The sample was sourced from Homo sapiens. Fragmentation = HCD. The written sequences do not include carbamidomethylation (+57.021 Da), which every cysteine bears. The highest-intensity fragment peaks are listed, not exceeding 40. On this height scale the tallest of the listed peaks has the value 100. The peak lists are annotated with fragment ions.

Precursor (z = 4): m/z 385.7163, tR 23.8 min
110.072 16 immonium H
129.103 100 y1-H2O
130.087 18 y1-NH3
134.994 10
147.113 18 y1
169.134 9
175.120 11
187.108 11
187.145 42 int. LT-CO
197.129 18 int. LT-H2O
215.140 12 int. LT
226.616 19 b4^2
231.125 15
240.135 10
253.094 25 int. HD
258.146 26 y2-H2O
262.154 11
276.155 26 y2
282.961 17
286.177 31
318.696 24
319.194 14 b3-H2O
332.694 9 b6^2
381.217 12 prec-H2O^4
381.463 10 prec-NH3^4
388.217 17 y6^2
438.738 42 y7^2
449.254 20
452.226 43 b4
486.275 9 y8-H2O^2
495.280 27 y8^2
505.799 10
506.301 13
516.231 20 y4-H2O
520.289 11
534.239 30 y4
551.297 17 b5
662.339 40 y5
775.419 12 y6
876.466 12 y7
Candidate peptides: {"AKHDVLTLKEEEK": "very strong"}
Elemental formula: C67H114N18O23 | Calculated mass: 1538.8304 Da | Error: +3.7 ppm | Share of listed intensity explained: 76% | Stretches of unproven order: A1-D4